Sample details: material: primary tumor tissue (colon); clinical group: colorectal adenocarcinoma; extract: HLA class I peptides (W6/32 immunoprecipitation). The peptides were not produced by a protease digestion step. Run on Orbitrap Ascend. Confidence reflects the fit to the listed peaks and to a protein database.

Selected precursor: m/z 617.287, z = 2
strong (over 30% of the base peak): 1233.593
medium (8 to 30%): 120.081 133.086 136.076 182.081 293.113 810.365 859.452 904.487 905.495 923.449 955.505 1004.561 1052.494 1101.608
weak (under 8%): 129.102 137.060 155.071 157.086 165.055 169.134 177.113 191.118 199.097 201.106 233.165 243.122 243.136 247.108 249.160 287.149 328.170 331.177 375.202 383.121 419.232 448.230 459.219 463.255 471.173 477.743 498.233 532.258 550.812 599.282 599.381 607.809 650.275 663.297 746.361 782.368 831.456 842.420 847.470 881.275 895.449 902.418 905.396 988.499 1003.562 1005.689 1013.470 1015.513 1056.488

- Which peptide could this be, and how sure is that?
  {"RM(ox)VEMFLEY": 0.95}

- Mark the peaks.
  182.081 is y1 | 532.258 is b4 | 663.297 is b5 | 810.365 is b6 | 923.449 is b7 | 1052.494 is b8 | 293.113 is y2-H2O | 1013.470 is y8-CH4SO | 746.361 is b6-CH4SO | 859.452 is b7-CH4SO | 988.499 is b8-CH4SO | 782.368 is a6 | 895.449 is a7 | 120.081 is Imm-F | 136.076 is Imm-Y
Another precursor seems to contribute: MPVGPDAILRY (2+, m/z 616.33): 328.170 is b3 | 847.470 is y7 | 904.487 is y8 | 1003.562 is y9